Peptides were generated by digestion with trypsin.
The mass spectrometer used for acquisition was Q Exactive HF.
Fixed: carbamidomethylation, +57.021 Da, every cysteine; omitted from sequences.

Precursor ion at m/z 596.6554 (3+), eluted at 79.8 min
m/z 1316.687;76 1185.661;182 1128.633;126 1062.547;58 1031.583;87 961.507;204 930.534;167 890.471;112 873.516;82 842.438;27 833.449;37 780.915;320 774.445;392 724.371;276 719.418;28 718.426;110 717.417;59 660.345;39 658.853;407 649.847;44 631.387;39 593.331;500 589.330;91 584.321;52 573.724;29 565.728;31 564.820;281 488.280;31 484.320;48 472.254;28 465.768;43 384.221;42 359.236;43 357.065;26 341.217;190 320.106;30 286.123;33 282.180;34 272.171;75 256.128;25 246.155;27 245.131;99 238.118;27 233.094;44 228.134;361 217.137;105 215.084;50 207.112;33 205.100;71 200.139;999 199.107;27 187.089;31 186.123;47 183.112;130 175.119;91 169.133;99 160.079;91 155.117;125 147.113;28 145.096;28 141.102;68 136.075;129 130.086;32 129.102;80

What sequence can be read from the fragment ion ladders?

The precursor at m/z 596.6554 with charge 3+ has a neutral mass of 1786.944 Da.

Starting from water plus a proton (19.018), the y series reads from the C-terminus:
y1 175.119: +156.101 = R
y2 246.155: +71.036 = A
y3 359.236: +113.081 = L/I
y4 488.280: +129.044 = E
y5 589.330: +101.050 = T
y6 717.417: +128.087 = K
y7 774.445: +57.028 = G
y8 873.516: +99.071 = V
y9 930.534: +57.018 = G
y10 1031.583: +101.049 = T
y11 1128.633: +97.050 = P
y12 1185.661: +57.028 = G
y13 1316.687: +131.026 = M
MH+ exceeds the last y ion by 471.26, corresponding to an unread stretch

For the b series, read from the N-terminus and start from a proton (1.007):
b2 228.134: +227.127 = maybe A + R, or L/I + N, or Q + V; order not shown
b3 341.217: +113.083 = L/I
b4 472.254: +131.037 = M

Reading, N- to C-terminus: <227.127>LMMGPTGVGKTELAR (unresolved stretches are given as masses). Mass does not tell L from I, so L stands for either.

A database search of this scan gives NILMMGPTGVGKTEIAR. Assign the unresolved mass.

- NI: calculated 227.127, observed 227.127
The peptide's calculated mass is 1786.943 Da.

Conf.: near certain
Fragment annotation: 175.119 y1 | 186.123 internal-GK | 199.107 internal-PT | 200.139 a2 | 217.137 internal-LM-28 | 228.134 b2 | 238.118 internal-GPT-18 | 245.131 internal-LM | 246.155 y2 | 256.128 internal-GPT | 286.123 internal-MGP | 320.106 internal-MMG | 341.217 b3 | 359.236 y3 | 465.768 y9^2 | 472.254 b4 | 488.280 y4 | 564.820 y11^2 | 584.321 y12-18^2 | 589.330 y5 | 593.331 y12^2 | 649.847 y13-18^2 | 658.853 y13^2 | 717.417 y6 | 724.371 y14^2 | 774.445 y7 | 780.915 y15^2 | 873.516 y8 | 930.534 y9 | 1031.583 y10 | 1128.633 y11 | 1185.661 y12 | 1316.687 y13